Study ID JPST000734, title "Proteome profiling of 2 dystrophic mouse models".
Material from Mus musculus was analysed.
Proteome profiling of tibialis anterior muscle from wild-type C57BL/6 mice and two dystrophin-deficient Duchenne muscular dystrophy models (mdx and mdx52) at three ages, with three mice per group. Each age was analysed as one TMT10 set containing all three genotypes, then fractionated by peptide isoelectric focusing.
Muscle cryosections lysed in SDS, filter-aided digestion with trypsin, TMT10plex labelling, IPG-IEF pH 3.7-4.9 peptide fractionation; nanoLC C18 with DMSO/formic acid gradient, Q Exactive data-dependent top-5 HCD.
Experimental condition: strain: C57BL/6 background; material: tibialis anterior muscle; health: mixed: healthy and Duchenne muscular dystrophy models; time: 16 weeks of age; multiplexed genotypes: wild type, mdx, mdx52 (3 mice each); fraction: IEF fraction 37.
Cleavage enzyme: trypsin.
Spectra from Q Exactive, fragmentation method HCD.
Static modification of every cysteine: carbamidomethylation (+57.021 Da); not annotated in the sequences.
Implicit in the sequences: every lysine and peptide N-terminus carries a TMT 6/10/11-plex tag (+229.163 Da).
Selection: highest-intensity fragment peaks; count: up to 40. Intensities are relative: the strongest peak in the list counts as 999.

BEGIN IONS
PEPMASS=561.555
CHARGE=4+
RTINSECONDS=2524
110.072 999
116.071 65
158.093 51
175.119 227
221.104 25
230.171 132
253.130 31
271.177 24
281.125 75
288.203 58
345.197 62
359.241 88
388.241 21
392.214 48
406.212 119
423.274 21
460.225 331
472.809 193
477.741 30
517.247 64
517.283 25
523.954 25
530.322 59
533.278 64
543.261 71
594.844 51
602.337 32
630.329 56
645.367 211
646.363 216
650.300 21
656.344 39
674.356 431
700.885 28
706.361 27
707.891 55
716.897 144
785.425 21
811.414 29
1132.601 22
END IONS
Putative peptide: DDTLHE[Methyl]TEDVKEAIR (prob. 90%)
Modifications: methylation on E6 | Formula: C90[13C]8H161N23[15N]2O34 | Monoisotopic mass: 2242.1847 Da | Intensity explained: 90% | Bonds covered: 12 of 14 | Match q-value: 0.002 | Protein match: Cytochrome b-c1 complex subunit 7 (Uqcrb, Q9D855) | Species: Mus musculus
Marked peaks:
mz,ion
110.072,imm H
158.093,y1-NH3
175.119,y1
230.171,intact tag
253.130,internal HE[Methyl]-CO
271.177,y2-NH3
281.125,internal HE[Methyl]
288.203,y2
345.197,b1
359.241,y3
406.212,b5^2
423.274,y5^2
460.225,b2
472.809,y6^2
477.741,b6^2
523.954,y11^3
530.322,y7^2
533.278,a3
543.261,b3-H2O
594.844,y8^2
645.367,y9^2
646.363,a4
650.300,b9^2
656.344,b4-H2O
674.356,b4
707.891,y10-H2O^2
716.897,y10^2
785.425,y11^2
811.414,b5